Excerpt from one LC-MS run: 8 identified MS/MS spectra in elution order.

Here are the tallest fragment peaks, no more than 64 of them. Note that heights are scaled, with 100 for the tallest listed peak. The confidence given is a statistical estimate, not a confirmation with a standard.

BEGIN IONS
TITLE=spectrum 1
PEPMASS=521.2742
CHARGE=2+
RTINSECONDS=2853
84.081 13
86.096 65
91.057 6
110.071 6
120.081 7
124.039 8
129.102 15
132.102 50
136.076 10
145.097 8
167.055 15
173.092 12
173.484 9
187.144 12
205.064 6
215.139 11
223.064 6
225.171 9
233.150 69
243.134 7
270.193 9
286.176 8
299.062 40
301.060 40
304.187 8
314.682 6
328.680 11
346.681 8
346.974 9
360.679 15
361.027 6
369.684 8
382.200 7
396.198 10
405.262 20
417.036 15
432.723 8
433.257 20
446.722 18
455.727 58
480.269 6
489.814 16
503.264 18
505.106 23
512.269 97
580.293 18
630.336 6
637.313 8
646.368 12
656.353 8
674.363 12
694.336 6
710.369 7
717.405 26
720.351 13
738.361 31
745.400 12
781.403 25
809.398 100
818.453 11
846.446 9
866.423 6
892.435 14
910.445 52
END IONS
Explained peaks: 132.102 y1 | 233.150 y2 | 304.187 y3 | 270.193 b2 | 433.257 b3 | 580.293 b4 | 637.313 b5 | 738.361 b6 | 369.684 b6²⁺ | 809.398 b7 | 910.445 b8 | 455.727 b8²⁺ | 215.139 y2-H2O | 286.176 y3-H2O | 674.363 b6-CH4SO | 720.351 b6-H2O | 360.679 b6-H2O²⁺ | 745.400 b7-CH4SO | 396.198 b7-H2O²⁺ | 846.446 b8-CH4SO | 892.435 b8-H2O | 446.722 b8-H2O²⁺ | 405.262 a3 | 710.369 a6 | 781.403 a7 | 512.269 prec-H2O²⁺ | 145.097 int TA-CO | 173.092 int TA | 205.064 int M[+15.9949]G | 86.096 imm(L/I) | 136.076 imm(Y)
Candidate: RLYM[+15.9949]GTATL
Probability correct: 0.99
Monoisotopic mass: 1040.5325 Da
Protein match: NTF2-related export protein 1 (NXT1, Q9UKK6)

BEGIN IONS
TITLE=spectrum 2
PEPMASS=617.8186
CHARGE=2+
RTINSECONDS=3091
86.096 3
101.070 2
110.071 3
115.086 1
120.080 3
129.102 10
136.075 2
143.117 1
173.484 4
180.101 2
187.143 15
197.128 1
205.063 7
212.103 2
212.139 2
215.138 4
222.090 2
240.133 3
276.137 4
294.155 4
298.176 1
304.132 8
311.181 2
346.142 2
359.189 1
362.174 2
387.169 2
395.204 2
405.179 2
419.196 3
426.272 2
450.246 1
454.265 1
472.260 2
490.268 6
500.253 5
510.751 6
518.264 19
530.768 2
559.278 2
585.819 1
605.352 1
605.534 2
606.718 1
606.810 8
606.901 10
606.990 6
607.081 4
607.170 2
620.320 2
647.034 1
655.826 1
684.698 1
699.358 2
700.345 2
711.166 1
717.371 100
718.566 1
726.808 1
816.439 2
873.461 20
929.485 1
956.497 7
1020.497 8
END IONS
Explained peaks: 620.320 y6 | 717.371 y7 | 359.189 y7²⁺ | 816.439 y8 | 873.461 y9 | 1020.497 y10 | 510.751 y10²⁺ | 215.138 b2 | 362.174 b3 | 419.196 b4 | 518.264 b5 | 929.485 b9 | 530.768 b10²⁺ | 559.278 b11²⁺ | 699.358 y7-H2O | 700.345 y7-NH3 | 956.497 y10-CH4SO | 197.128 b2-H2O | 298.176 b3-CH4SO | 454.265 b5-CH4SO | 500.253 b5-H2O | 187.143 a2 | 490.268 a5 | 585.819 prec-CH4SO²⁺ | 205.063 int M[+15.9949]G | 304.132 int M[+15.9949]GV | 311.181 int PGR | 86.096 imm(L/I)
Candidate: TLM[+15.9949]GVPGRTMGV
Probability correct: 0.99
Monoisotopic mass: 1233.6210 Da
Protein match: Eukaryotic translation initiation factor 3 subunit F (EIF3F, O00303)

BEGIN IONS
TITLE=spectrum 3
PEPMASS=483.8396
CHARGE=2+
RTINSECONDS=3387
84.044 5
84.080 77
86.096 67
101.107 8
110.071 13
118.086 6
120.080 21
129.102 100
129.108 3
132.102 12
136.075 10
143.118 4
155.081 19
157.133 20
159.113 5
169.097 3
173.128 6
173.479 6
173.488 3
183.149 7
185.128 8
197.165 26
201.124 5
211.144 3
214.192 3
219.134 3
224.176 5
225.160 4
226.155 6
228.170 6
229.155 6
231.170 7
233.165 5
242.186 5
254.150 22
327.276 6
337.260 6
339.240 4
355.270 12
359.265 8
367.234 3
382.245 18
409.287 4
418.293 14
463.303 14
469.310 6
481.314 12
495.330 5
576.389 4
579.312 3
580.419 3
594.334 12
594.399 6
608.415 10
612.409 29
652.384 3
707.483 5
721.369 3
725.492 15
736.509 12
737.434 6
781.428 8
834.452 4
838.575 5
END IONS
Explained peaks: 132.102 y1 | 231.170 y2 | 359.265 y3 | 612.409 y6 | 725.492 y7 | 838.575 y8 | 242.186 b2 | 355.270 b3 | 608.415 b6 | 736.509 b7 | 418.293 b8²⁺ | 224.176 b2-H2O | 225.160 b2-NH3 | 337.260 b3-H2O | 409.287 b8-H2O²⁺ | 101.107 a1 | 214.192 a2 | 327.276 a3 | 580.419 a6 | 254.150 int PGV | 367.234 int LPGV | 382.245 int PGVK | 481.314 int PGVKV | 84.080 imm(K-NH3) | 86.096 imm(L/I)
Candidate: KILPGVKVI
Probability correct: 0.99
Monoisotopic mass: 965.6637 Da
Protein match: Disco-interacting protein 2 homolog A (DIP2A, Q14689)

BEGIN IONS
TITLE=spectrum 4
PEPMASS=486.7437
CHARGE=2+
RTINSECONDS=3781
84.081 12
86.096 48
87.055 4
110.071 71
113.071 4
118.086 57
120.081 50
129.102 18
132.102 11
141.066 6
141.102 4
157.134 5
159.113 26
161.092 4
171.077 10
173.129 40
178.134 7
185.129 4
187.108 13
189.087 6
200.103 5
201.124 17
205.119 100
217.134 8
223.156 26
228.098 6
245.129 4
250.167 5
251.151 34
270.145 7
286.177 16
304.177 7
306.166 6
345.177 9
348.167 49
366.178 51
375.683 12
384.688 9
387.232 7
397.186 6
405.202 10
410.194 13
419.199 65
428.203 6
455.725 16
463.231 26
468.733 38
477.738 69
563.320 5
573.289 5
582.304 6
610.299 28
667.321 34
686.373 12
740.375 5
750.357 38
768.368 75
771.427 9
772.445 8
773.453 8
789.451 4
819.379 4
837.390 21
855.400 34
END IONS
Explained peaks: 118.086 y1 | 205.119 y2 | 306.166 y3 | 251.151 b2 | 366.178 b3 | 463.231 b4 | 610.299 b5 | 667.321 b6 | 768.368 b7 | 384.688 b7²⁺ | 855.400 b8 | 428.203 b8²⁺ | 187.108 y2-H2O | 345.177 y4-H2O | 348.167 b3-H2O | 750.357 b7-H2O | 375.683 b7-H2O²⁺ | 837.390 b8-H2O | 419.199 b8-H2O²⁺ | 223.156 a2 | 582.304 a5 | 740.375 a7 | 477.738 prec-H2O²⁺ | 161.092 int TS-CO | 171.077 int TS-H2O | 189.087 int TS | 217.134 int PF-CO | 245.129 int PF | 86.096 imm(L/I) | 110.071 imm(H) | 120.081 imm(F)
Candidate: HLDPFGTSV
Probability correct: 0.99
Monoisotopic mass: 971.4712 Da
Protein match: tRNA (guanine(27)-N(2))-dimethyltransferase (TRMT1L, Q7Z2T5)

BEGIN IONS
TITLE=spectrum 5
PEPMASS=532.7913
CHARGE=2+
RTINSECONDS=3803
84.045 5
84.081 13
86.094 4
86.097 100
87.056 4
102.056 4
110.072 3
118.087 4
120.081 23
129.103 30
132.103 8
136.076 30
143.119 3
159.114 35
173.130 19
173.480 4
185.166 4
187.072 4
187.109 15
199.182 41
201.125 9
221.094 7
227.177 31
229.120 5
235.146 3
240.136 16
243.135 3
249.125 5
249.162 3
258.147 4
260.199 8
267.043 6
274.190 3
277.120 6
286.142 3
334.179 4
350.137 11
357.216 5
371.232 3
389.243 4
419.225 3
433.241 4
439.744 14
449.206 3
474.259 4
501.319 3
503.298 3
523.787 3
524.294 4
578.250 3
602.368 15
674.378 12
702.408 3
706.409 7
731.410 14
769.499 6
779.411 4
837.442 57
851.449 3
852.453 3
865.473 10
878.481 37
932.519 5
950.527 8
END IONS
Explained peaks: 118.087 y1 | 274.190 y2 | 501.319 y4 | 602.368 y5 | 731.410 y6 | 878.481 y7 | 439.744 y7²⁺ | 187.109 b2 | 334.179 b3 | 474.259 b8²⁺ | 159.114 a2 | 523.787 prec-H2O²⁺ | 84.045 imm(E-H2O) | 86.097 imm(L/I) | 87.056 imm(N) | 102.056 imm(E) | 120.081 imm(F)
Candidate: SVFETNIRV
Probability correct: 0.99
Monoisotopic mass: 1063.5662 Da
Probably co-isolated: ILYGEVEKL/2 at m/z 532.31, with 132.103 y1 | 227.177 b2 | 260.199 y2 | 389.243 y3 | 674.378 y6 | 837.442 y7 | 932.519 b8 | 950.527 y8

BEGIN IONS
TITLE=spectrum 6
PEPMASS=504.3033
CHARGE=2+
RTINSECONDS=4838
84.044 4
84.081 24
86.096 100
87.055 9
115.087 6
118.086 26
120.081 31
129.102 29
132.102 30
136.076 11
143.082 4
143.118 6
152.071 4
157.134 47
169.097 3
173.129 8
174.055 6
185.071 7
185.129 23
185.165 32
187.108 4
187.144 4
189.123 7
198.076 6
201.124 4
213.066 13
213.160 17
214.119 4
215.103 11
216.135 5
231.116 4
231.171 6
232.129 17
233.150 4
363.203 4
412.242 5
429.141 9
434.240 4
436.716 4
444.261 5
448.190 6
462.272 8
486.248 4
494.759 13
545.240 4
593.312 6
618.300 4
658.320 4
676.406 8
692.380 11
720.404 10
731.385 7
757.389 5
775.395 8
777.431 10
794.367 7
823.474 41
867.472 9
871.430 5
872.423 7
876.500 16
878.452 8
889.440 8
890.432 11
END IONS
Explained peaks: 132.102 y1 | 231.171 y2 | 676.406 y6 | 823.474 y7 | 412.242 y7²⁺ | 185.129 b2 | 777.431 b7 | 876.500 b8 | 213.160 y2-H2O | 157.134 a2 | 216.135 int SK | 231.116 int VM | 363.203 int FSK | 462.272 int FSKV | 84.081 imm(K-NH3) | 86.096 imm(L/I) | 120.081 imm(F)
Candidate: AIFSKVMVI
Probability correct: 0.95
Monoisotopic mass: 1006.5885 Da
Protein match: Sister chromatid cohesion protein PDS5 homolog B (PDS5B, Q9NTI5)
Probably co-isolated: AAFGRDLFL/2 at m/z 505.28, with 143.082 b2 | 618.300 b6 | 720.404 y6 | 731.385 b7 | 867.472 y7 | 878.452 b8

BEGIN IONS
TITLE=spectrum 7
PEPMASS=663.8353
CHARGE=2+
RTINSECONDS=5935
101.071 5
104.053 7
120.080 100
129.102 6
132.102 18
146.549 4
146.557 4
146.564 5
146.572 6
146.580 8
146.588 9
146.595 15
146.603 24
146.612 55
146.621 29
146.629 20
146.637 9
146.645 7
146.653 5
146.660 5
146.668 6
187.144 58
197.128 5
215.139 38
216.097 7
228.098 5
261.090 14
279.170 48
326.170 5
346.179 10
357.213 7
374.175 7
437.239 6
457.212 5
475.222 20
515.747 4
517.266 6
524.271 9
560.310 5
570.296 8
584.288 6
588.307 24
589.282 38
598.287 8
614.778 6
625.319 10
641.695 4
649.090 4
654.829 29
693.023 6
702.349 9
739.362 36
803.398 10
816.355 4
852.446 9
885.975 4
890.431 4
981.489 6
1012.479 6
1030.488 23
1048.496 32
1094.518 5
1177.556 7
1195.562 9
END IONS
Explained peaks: 132.102 y1 | 279.170 y2 | 437.239 y4 | 524.271 y5 | 625.319 y6 | 739.362 y7 | 852.446 y8 | 981.489 y9 | 215.139 b2 | 346.179 b3 | 475.222 b4 | 588.307 b5 | 702.349 b6 | 803.398 b7 | 890.431 b8 | 1048.496 b10 | 1195.562 b11 | 1094.518 y10-H2O | 197.128 b2-H2O | 457.212 b4-H2O | 570.296 b5-H2O | 1030.488 b10-H2O | 1177.556 b11-H2O | 187.144 a2 | 560.310 a5 | 654.829 prec-H2O²⁺ | 216.097 int NT | 261.090 int ME | 374.175 int LME | 104.053 imm(M) | 120.080 imm(F)
Candidate: TLMEINTSGTFL
Probability correct: 0.99
Monoisotopic mass: 1325.6537 Da
Protein match: DNA replication complex GINS protein PSF2 (GINS2, Q9Y248)

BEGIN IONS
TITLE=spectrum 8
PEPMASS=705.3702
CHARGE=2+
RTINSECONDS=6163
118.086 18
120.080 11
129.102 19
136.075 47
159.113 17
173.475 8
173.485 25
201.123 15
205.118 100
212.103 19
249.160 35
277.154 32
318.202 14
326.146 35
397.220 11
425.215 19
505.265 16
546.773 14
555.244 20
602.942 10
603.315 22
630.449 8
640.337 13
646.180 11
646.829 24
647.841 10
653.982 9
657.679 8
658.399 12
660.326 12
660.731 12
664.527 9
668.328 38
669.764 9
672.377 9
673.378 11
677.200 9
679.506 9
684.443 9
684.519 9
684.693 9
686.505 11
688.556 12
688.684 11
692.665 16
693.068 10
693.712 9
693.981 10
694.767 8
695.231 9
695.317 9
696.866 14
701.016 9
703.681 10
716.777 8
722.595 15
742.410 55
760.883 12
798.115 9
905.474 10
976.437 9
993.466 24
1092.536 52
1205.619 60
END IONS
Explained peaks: 118.086 y1 | 205.118 y2 | 318.202 y3 | 742.410 y7 | 905.474 y8 | 277.154 b2 | 505.265 b4 | 668.328 b5 | 993.466 b8 | 1092.536 b9 | 1205.619 b10 | 976.437 b8-NH3 | 249.160 a2 | 640.337 a5 | 201.123 int LS | 212.103 int PN | 326.146 int PNN | 425.215 int PNNV | 136.075 imm(Y)
Candidate: YLLDYPNNVLSV
Probability correct: 0.99
Monoisotopic mass: 1408.7238 Da
Protein match: Ankyrin repeat and KH domain-containing protein 1 (ANKHD1, Q8IWZ3)

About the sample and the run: Derived from Homo sapiens. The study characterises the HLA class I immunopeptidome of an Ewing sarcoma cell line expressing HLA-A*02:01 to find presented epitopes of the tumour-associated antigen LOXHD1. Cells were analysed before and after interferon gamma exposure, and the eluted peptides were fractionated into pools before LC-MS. Sample details: run type: fraction series; strain: SK-N-MC expressing HLA-A*02:01; material: cells; health: Ewing sarcoma; treatment: interferon gamma; dose: 100 IU/mL; time: 24 h; extract: HLA class I peptides (bb7.2 immunoprecipitation); fraction: 1. A protease was not used on the sample before the peptides were measured. Acquisition details: instrument Orbitrap Fusion, fragmentation HCD.